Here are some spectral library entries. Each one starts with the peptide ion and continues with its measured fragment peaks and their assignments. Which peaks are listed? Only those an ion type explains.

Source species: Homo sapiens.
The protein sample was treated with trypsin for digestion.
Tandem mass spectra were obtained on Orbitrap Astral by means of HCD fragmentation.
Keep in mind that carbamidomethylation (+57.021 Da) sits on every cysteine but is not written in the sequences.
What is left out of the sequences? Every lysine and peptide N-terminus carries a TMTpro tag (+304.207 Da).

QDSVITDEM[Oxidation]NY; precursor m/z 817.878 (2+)
* m/z: 182.080 Int.: 8 y1
* m/z: 433.271 Int.: 25 b1
* m/z: 548.296 Int.: 32 b2
* m/z: 617.317 Int.: 11 b3-H2O
* m/z: 635.328 Int.: 42 b3
* m/z: 706.399 Int.: 16 a4
* m/z: 734.396 Int.: 100 b4
* m/z: 808.868 Int.: 18 p-H2O 2+
* m/z: 847.480 Int.: 65 b5
* m/z: 948.534 Int.: 21 b6
* m/z: 1063.555 Int.: 42 b7
Chance of being right: 0.99